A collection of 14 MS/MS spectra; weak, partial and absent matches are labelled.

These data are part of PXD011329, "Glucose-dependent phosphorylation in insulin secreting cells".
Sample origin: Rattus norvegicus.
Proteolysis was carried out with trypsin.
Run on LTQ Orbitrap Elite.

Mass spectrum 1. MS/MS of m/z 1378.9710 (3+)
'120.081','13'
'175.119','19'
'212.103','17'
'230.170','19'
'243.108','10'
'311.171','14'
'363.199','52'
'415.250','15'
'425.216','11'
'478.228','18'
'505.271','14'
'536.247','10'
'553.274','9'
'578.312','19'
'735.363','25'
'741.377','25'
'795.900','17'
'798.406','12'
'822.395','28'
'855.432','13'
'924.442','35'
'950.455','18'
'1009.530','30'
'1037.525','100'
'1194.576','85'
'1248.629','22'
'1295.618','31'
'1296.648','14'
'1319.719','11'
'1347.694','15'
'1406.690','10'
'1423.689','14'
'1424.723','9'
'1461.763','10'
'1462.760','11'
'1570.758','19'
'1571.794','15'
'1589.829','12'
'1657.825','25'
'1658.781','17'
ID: (tmt)-GQYYGGS(ph)LPNVNQIGSSSMDLSFQTPFQSSGLDTSR
Conf.: very high, 99%
Precursor error: +0.8 ppm | Measured neutral mass: 4133.891 Da
Identified fragments: 175.119 is y1, 363.199 is y3, 478.228 is y4, 735.363 is y7, 822.395 is y8, 950.455 is y9, 1194.576 is y11, 1295.618 is y12, 1423.689 is y13, 1570.758 is y14, 415.250 is b2, 578.312 is b3, 741.377 is b4, 798.406 is b5, 924.442 is b7-H3PO4, 1037.525 is b8-H3PO4, 1248.629 is b10-H3PO4, 1347.694 is b11-H3PO4, 212.103 is PN internal, 243.108 is NQ internal, 311.171 is PNV internal, 425.216 is PNVN internal, 553.274 is PNVNQ internal, 120.081 is immonium F, 230.170 is cleaved tag

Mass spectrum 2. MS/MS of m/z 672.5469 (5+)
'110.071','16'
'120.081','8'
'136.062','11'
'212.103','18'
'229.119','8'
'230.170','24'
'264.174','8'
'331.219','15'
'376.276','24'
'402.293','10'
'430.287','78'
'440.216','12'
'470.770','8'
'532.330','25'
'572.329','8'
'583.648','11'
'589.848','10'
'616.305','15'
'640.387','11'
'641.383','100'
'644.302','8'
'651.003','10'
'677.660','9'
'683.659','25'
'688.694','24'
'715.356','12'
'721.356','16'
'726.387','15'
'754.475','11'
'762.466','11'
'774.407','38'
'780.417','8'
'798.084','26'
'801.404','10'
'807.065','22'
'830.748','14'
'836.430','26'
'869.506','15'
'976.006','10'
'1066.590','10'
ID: (tmt)-TVPNIDAGSIIS(ph)DTERSDDGK(tmt)ESGK(tmt)
Conf.: very low, 30%
Other candidates: (tmt)-TVPNIDAGS(ph)IISDTERSDDGK(tmt)ESGK(tmt) - very low, 25%; (tmt)-TVPNIDAGSIISDTERS(ph)DDGK(tmt)ESGK(tmt) - very low, 20%; (tmt)-TVPNIDAGSIISDT(ph)ERSDDGK(tmt)ESGK(tmt) - very low, 10%
Measured neutral mass: 3357.698 Da
Identified fragments for the leading candidate: 376.276 is y1, 532.330 is y6++, 589.848 is y7++, 683.659 is y14+++, 721.356 is y15+++, 807.065 is y18+++, 830.748 is y19+++, 331.219 is b1, 430.287 is b2, 641.383 is b4, 754.475 is b5, 869.506 is b6, 976.006 is y14-H3PO4++, 1066.590 is b9-H2O, 402.293 is a2, 212.103 is PN internal, 229.119 is ID internal, 440.216 is PNID internal, 230.170 is cleaved tag

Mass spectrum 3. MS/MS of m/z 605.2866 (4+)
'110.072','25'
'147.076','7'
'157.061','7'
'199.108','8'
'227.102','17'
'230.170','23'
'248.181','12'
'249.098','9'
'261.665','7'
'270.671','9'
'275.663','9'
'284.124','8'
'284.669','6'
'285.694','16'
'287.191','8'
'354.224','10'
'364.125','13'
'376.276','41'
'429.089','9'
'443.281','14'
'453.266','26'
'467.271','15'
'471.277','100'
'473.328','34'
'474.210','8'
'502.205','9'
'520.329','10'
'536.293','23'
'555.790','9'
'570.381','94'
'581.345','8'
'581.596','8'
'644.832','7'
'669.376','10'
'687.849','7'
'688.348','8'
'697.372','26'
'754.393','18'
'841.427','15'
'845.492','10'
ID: (tmt)-GPSPEGSSSSESS(ph)PEHPPK(tmt)
Conf.: low, 45%
Other candidates: (tmt)-GPSPEGSSSSES(ph)SPEHPPK(tmt) - very low, 15%; (tmt)-GPSPEGSSS(ph)SESSPEHPPK(tmt) - very low, 15%; (tmt)-GPSPEGSSSS(ph)ESSPEHPPK(tmt) - very low, 15%; anything else - very low, 10%
Measured neutral mass: 2417.117 Da
Identified fragments for the leading candidate: 376.276 is y1, 473.328 is y2, 570.381 is y3, 285.694 is y3++, 354.224 is y4++, 467.271 is y6++, 287.191 is b1, 471.277 is b3, 697.372 is b5, 754.393 is b6, 841.427 is b7, 453.266 is b3-H2O, 443.281 is a3, 669.376 is a5, 199.108 is PE-CO internal, 227.102 is PE internal, 284.124 is PEG internal, 110.072 is immonium H, 230.170 is cleaved tag

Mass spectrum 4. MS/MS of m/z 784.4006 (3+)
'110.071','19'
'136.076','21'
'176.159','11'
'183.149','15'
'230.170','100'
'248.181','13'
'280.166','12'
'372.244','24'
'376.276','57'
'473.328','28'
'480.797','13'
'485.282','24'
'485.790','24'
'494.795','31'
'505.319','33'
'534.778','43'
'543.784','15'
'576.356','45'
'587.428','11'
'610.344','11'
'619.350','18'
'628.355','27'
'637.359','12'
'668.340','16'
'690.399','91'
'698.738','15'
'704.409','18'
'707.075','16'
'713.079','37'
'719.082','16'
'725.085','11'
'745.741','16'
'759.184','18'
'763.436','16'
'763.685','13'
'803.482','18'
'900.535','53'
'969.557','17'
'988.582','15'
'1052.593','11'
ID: (tmt)-K(tmt)SS(ph)TGSPTS(ph)PINAEK(tmt)
Conf.: low, 55%
Other candidates: (tmt)-K(tmt)S(ph)STGSPTS(ph)PINAEK(tmt) - very low, 25%; (tmt)-K(tmt)SSTGS(ph)PTS(ph)PINAEK(tmt) - very low, 15%
Measured neutral mass: 2350.180 Da
Identified fragments for the leading candidate: 376.276 is y1, 505.319 is y2, 576.356 is y3, 690.399 is y4, 803.482 is y5, 900.535 is y6, 587.428 is b1, 543.784 is b6++, 280.166 is y3-NH3++, 969.557 is y7-H3PO4, 485.282 is y7-H3PO4++, 372.244 is b3-H3PO4++, 988.582 is b6-H3PO4, 494.795 is b6-H3PO4++, 534.778 is b6-H2O++, 230.170 is cleaved tag

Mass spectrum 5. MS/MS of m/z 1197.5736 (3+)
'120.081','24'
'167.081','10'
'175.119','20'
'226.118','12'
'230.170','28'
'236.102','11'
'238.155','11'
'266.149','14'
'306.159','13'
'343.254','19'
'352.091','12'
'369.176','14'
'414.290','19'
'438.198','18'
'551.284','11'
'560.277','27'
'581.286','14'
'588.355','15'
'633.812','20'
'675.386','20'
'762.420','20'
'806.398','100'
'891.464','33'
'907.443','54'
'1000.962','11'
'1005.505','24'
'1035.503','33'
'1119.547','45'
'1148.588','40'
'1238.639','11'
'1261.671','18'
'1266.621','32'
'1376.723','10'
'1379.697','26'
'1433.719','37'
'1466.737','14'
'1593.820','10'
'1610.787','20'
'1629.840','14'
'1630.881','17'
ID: (tmt)-IASSSSENNFLSGSPSS(ph)PVGDILQTPQFQMR
Conf.: moderate, 80%
Other candidates: (tmt)-IASSSSENNFLSGSPS(ph)SPVGDILQTPQFQMR - very low, 15%; (tmt)-IASSSSENNFLSGS(ph)PSSPVGDILQTPQFQMR - very low, 5%
Measured neutral mass: 3589.699 Da
Identified fragments for the leading candidate: 175.119 is y1, 306.159 is y2, 581.286 is y4, 806.398 is y6, 907.443 is y7, 1035.503 is y8, 1148.588 is y9, 1261.671 is y10, 1433.719 is y12, 1629.840 is y14, 343.254 is b1, 414.290 is b2, 588.355 is b4, 675.386 is b5, 762.420 is b6, 891.464 is b7, 1005.505 is b8, 1119.547 is b9, 1266.621 is b10, 1379.697 is b11, 1466.737 is b12, 1610.787 is b14, 226.118 is PQ internal, 352.091 is PSS(ph) internal, 369.176 is PVGD internal, 120.081 is immonium F, 230.170 is cleaved tag

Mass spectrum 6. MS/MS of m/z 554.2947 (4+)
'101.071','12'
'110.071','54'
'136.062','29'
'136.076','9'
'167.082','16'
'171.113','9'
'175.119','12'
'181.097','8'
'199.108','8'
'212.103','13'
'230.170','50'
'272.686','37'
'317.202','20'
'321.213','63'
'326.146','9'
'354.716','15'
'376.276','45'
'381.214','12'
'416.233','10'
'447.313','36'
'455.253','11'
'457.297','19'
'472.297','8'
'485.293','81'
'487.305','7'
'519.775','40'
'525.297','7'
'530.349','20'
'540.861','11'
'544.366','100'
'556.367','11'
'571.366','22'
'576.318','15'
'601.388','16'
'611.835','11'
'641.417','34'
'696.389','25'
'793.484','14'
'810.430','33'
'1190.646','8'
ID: (tmt)-SPAPNNPTLS(ph)PSTPPAK(tmt)
Conf.: low, 60%
Other candidates: (tmt)-SPAPNNPTLSPST(ph)PPAK(tmt) - very low, 15%; (tmt)-SPAPNNPT(ph)LSPSTPPAK(tmt) - very low, 15%; (tmt)-SPAPNNPTLSPS(ph)TPPAK(tmt) - very low, 10%
Measured neutral mass: 2213.150 Da
Identified fragments for the leading candidate: 376.276 is y1, 447.313 is y2, 544.366 is y3, 272.686 is y3++, 641.417 is y4, 321.213 is y4++, 317.202 is b1, 485.293 is b3, 696.389 is b5, 810.430 is b6, 1190.646 is b10-H3PO4, 457.297 is a3, 171.113 is PT-CO internal, 181.097 is PT-H2O internal, 199.108 is PT internal, 212.103 is PN internal, 326.146 is PNN internal, 230.170 is cleaved tag

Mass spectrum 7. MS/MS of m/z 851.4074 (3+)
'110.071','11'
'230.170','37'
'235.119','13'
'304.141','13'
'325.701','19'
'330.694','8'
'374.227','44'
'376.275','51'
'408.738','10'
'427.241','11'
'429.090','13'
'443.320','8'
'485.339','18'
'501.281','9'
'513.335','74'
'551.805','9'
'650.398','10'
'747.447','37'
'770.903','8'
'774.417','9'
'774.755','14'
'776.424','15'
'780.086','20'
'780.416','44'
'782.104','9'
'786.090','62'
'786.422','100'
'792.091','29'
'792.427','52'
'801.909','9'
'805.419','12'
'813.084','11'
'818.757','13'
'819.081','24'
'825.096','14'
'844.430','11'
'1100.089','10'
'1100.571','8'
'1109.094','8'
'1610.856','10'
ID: (tmt)-VRPSS(ph)DLSNSTGQS(ph)PHHK(tmt)
Conf.: moderate, 70%
Other candidates: (tmt)-VRPS(ph)SDLSNSTGQS(ph)PHHK(tmt) - very low, 25%
Measured neutral mass: 2551.200 Da
Identified fragments for the leading candidate: 376.275 is y1, 513.335 is y2, 650.398 is y3, 325.701 is y3++, 747.447 is y4, 374.227 is y4++, 485.339 is b2, 408.738 is y5-H3PO4++, 501.281 is y7-H3PO4++, 551.805 is y8-H3PO4++, 427.241 is b6-H3PO4++, 770.903 is b13-H3PO4++, 110.071 is immonium H, 230.170 is cleaved tag

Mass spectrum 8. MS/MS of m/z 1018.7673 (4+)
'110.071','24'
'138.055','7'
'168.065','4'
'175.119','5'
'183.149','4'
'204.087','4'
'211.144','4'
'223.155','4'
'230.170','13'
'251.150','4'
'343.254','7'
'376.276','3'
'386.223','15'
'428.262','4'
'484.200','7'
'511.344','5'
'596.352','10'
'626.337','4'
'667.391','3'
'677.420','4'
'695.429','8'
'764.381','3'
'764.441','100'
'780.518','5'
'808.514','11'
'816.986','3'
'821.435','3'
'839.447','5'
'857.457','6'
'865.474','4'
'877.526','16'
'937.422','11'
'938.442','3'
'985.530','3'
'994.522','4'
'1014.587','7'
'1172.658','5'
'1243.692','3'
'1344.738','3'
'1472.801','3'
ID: (tmt)-SS(ph)PQLDPLRK(tmt)S(ph)PTM(ox)EQAVQTASAHLPAPAPVGR
Conf.: moderate, 65%
Other candidates: (tmt)-S(ph)SPQLDPLRK(tmt)S(ph)PTM(ox)EQAVQTASAHLPAPAPVGR - very low, 20%
Measured neutral mass: 4071.040 Da
Identified fragments for the leading candidate: 175.119 is y1, 428.262 is y4, 596.352 is y6, 667.391 is y7, 764.441 is y8, 877.526 is y9, 1014.587 is y10, 1172.658 is y12, 1243.692 is y13, 1344.738 is y14, 1472.801 is y15, 484.200 is b2, 937.422 is b6, 386.223 is b2-H3PO4, 839.447 is b6-H3PO4, 865.474 is b11-H3PO4++, 183.149 is PL-CO internal, 211.144 is PL internal, 223.155 is HL-CO internal, 251.150 is HL internal, 110.071 is immonium H, 230.170 is cleaved tag

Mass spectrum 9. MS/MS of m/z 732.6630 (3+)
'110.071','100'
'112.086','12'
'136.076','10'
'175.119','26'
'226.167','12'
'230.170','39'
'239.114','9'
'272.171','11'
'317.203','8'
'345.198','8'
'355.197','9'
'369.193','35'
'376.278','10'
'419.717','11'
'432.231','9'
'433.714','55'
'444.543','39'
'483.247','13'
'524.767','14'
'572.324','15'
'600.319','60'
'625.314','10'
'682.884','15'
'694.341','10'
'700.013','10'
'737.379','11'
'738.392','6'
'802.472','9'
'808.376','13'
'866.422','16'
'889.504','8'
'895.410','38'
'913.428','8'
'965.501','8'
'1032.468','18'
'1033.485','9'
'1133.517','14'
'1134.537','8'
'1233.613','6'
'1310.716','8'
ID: (tmt)-DSPAHEVTHSNS(ph)GVYMR
Conf.: very high, 98%
Precursor error: +0.1 ppm | Measured neutral mass: 2194.967 Da
Identified fragments: 175.119 is y1, 625.314 is y5, 345.198 is b1, 432.231 is b2, 600.319 is b4, 737.379 is b5, 369.193 is b5++, 866.422 is b6, 433.714 is b6++, 483.247 is b7++, 694.341 is y6-H3PO4, 808.376 is y7-H3PO4, 895.410 is y8-H3PO4, 1032.468 is y9-H3PO4, 1133.517 is y10-H3PO4, 524.767 is b8-H2O++, 317.203 is a1, 572.324 is a4, 239.114 is TH internal, 110.071 is immonium H, 112.086 is immonium R-NH3, 136.076 is immonium Y, 230.170 is cleaved tag

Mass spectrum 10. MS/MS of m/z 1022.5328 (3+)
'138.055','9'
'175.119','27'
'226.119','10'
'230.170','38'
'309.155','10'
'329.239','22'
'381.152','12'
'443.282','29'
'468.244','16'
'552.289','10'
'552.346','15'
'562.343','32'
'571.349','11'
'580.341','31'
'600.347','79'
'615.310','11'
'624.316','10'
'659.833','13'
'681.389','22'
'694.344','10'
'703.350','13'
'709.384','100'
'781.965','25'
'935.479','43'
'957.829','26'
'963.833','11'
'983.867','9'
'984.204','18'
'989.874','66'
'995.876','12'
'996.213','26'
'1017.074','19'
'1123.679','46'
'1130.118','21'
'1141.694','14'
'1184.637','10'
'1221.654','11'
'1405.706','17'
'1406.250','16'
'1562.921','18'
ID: (tmt)-VNHEPEPASGASPGATIPK(tmt)S(ph)PSQLR
Conf.: very high, 98%
Precursor error: +0.6 ppm | Measured neutral mass: 3064.577 Da
Identified fragments: 175.119 is y1, 600.347 is y5, 1221.654 is y8, 329.239 is b1, 443.282 is b2, 580.341 is b3, 709.384 is b4, 935.479 is b6, 468.244 is b6++, 552.289 is b8++, 624.316 is b10++, 659.833 is b11++, 703.350 is b12++, 1123.679 is y8-H3PO4, 562.343 is y8-H3PO4++, 1562.921 is y13-H3PO4, 781.965 is y13-H3PO4++, 1017.074 is y19-H3PO4++, 1130.118 is y21-H3PO4++, 615.310 is b10-H2O++, 694.344 is b12-H2O++, 1184.637 is b20-H3PO4++, 552.346 is a3, 681.389 is a4, 989.874 is precursor-H3PO4+++, 226.119 is PGA internal, 381.152 is NHE internal, 230.170 is cleaved tag

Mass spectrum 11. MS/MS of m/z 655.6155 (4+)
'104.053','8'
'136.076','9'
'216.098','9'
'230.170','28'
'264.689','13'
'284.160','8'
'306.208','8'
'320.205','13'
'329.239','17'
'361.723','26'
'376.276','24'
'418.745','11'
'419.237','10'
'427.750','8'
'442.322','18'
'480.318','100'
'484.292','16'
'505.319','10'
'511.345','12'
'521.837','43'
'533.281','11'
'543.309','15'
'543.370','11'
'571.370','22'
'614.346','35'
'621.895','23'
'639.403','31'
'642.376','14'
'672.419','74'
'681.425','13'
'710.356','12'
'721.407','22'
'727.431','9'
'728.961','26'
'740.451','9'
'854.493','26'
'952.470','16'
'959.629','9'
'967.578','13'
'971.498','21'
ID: (tmt)-VIS(ph)QTNLITTVT(ph)PEK(tmt)K(tmt)
Conf.: very high, 98%
Precursor error: +0.9 ppm | Measured neutral mass: 2618.433 Da
Identified fragments: 376.276 is y1, 959.629 is y4, 480.318 is y4++, 721.407 is y8++, 329.239 is b1, 442.322 is b2, 952.470 is b6, 521.837 is y5-H3PO4++, 571.370 is y6-H3PO4++, 621.895 is y7-H3PO4++, 672.419 is y8-H3PO4++, 728.961 is y9-H3PO4++, 511.345 is b3-H3PO4, 639.403 is b4-H3PO4, 740.451 is b5-H3PO4, 854.493 is b6-H3PO4, 967.578 is b7-H3PO4, 216.098 is TN internal, 230.170 is cleaved tag

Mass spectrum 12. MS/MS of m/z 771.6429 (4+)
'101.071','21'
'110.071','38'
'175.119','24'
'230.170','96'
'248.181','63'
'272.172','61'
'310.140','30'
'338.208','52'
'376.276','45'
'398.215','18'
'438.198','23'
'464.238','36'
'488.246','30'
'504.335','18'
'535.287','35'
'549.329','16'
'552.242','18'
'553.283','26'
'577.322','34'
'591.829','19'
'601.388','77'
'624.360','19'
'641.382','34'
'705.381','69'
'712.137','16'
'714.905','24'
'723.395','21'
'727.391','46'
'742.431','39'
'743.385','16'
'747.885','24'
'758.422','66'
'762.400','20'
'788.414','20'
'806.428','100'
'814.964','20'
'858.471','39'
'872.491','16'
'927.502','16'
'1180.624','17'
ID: (tmt)-SM(ox)LQTPPDQNLSGSK(tmt)S(ph)PC(cam)PQK(tmt)
Conf.: high, 95%
Precursor error: -0.4 ppm | Measured neutral mass: 3082.542 Da
Identified fragments: 376.276 is y1, 504.335 is y2, 601.388 is y3, 858.471 is y5, 464.238 is b2, 577.322 is b3, 705.381 is b4, 806.428 is b5, 714.905 is y9-H3PO4++, 758.422 is y10-H3PO4++, 814.964 is y11-H3PO4++, 641.382 is b4-CH4SO, 742.431 is b5-CH4SO, 788.414 is b5-H2O, 549.329 is a3, 310.140 is PPD internal, 438.198 is PPDQ internal, 552.242 is PPDQN internal, 101.071 is immonium Q, 230.170 is cleaved tag

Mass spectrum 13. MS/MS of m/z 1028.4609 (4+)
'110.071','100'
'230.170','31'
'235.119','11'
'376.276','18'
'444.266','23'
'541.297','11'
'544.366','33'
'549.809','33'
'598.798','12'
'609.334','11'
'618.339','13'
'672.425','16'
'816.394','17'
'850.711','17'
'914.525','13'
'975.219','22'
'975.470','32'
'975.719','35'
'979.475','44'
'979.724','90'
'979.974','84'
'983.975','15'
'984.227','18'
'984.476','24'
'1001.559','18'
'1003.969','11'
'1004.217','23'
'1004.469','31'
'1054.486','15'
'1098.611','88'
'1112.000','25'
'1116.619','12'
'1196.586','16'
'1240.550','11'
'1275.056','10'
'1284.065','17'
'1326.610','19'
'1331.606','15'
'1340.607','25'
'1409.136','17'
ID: (tmt)-VDNEEWTGGGGHS(ph)REAVDDQESLHPSNQQVS(ph)K(tmt)
Conf.: high, 85%
Other candidates: (tmt)-VDNEEWT(ph)GGGGHSREAVDDQESLHPSNQQVS(ph)K(tmt) - very low, 5%
Precursor error: -0.3 ppm | Measured neutral mass: 4109.814 Da
Identified fragments for the leading candidate: 376.276 is y1, 1196.586 is y8, 598.798 is y8++, 444.266 is b2, 816.394 is b5, 1331.606 is b11, 544.366 is y3-H3PO4, 672.425 is y4-H3PO4, 914.525 is y6-H3PO4, 1001.559 is y7-H3PO4, 1098.611 is y8-H3PO4, 549.809 is y8-H3PO4++, 618.339 is y9-H3PO4++, 1054.486 is b18-H3PO4++, 1112.000 is b19-H3PO4++, 1240.550 is b21-H3PO4++, 1284.065 is b22-H3PO4++, 1340.607 is b23-H3PO4++, 1409.136 is b24-H3PO4++, 1003.969 is precursor-H3PO4++++, 235.119 is HP internal, 110.071 is immonium H, 230.170 is cleaved tag, 1004.217 is precursor-H3PO4++++ isotope, 1004.469 is precursor-H3PO4++++ 2nd isotope

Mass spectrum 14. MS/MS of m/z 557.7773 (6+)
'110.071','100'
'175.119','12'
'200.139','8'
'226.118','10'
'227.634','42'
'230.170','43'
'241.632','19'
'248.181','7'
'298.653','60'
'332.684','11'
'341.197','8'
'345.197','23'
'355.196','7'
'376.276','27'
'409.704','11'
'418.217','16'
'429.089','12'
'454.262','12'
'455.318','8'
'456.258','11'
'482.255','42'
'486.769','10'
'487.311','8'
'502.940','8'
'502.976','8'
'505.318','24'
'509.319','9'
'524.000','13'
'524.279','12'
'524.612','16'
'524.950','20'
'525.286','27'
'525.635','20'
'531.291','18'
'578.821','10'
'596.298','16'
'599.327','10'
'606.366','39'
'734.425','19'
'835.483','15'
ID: (tmt)-DHNLGS(ph)PPK(tmt)SPTHAS(ph)PQHTQTEK(tmt)
Conf.: low, 50%
Other candidates: (tmt)-DHNLGS(ph)PPK(tmt)S(ph)PTHASPQHTQTEK(tmt) - low, 40%; (tmt)-DHNLGS(ph)PPK(tmt)SPT(ph)HASPQHTQTEK(tmt) - very low, 5%
Measured neutral mass: 3340.620 Da
Identified fragments for the leading candidate: 376.276 is y1, 505.318 is y2, 606.366 is y3, 734.425 is y4, 486.769 is y6++, 599.327 is y8++, 345.197 is b1, 482.255 is b2, 241.632 is b2++, 596.298 is b3, 298.653 is b3++, 355.196 is b4++, 487.311 is y2-H2O, 418.217 is b6-H3PO4++, 454.262 is a2, 226.118 is PQ internal, 455.318 is PK(tmt) internal, 110.071 is immonium H, 230.170 is cleaved tag